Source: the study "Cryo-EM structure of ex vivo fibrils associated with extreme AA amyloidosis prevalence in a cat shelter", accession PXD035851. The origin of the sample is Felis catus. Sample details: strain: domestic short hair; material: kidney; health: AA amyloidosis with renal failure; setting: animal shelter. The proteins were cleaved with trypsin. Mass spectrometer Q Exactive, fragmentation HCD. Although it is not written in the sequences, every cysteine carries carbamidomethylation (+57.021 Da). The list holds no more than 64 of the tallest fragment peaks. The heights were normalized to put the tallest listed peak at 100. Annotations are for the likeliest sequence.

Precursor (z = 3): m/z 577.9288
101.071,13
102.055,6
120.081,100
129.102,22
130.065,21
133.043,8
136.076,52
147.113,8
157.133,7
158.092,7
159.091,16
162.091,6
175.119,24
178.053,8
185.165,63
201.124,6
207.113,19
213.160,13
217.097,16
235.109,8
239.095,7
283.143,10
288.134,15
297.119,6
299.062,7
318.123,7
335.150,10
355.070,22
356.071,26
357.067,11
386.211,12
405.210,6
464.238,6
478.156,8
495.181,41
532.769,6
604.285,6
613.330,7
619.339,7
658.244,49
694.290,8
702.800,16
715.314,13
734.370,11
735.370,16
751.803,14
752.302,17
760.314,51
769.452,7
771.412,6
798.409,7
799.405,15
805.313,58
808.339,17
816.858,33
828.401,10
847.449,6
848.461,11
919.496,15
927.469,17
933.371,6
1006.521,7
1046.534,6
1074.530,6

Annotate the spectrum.
101.071 (Q immonium), 102.055 (E immonium), 120.081 (F immonium), 133.043 (C(cam) immonium), 136.076 (Y immonium), 158.092 (y1-NH3), 159.091 (W immonium), 175.119 (y1), 185.165 (a2), 213.160 (b2), 318.123 (y2-NH3), 335.150 (y2), 464.238 (b7++), 478.156 (y3-NH3), 495.181 (y3), 613.330 (b5), 658.244 (y4), 694.290 (y9-NH3++), 702.800 (y9++), 751.803 (y10-NH3++), 752.302 (y10-NH3++ M+1), 760.314 (y10++), 771.412 (a6), 799.405 (b6), 805.313 (y5), 808.339 (y11-NH3++), 816.858 (y11++), 927.469 (b7), 933.371 (y6), 1074.530 (b8)

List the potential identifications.
VLDREWQFYCCR, probability 99%